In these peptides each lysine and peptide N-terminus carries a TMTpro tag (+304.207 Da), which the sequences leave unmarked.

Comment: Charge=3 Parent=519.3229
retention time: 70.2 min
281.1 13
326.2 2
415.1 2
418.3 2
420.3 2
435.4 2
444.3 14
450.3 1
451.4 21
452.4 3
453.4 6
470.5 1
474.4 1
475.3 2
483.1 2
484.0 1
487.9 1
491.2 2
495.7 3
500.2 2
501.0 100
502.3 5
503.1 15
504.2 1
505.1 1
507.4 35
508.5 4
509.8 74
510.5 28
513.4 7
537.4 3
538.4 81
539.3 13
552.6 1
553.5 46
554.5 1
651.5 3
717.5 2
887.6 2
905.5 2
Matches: {"DAIISTISK": "near certain"}
Modified residues: only the fixed ones
Elemental formula: C57[13C]14H124N12[15N]4O21
Calculated mass: 1554.9478 Da
Explained intensity: 73%
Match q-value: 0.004
Taxon: Drosophila melanogaster
Neutral mass: 1554.947 Da
Order taken from the database: D1-I4, S5-T6
Explained peaks: {"b6-H2O 2+": 444.3, "y1": 451.4, "y1 isotope": 452.4, "b6 2+": 453.4, "b7-H2O 2+": 501.0, "b7 2+": 509.8, "precursor-H2O 3+": 513.4, "y2": 538.4, "y2 isotope": 539.3, "b8 2+": 553.5, "y3": 651.5, "b4": 717.5, "b6": 905.5}

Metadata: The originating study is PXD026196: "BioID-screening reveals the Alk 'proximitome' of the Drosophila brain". Organism of origin: Drosophila melanogaster. The protein sample was treated with trypsin for digestion. The mass spectrometer used was Orbitrap Fusion Lumos, with CID as the fragmentation method. Low-resolution MS/MS; allow 0.5 m/z on fragment masses.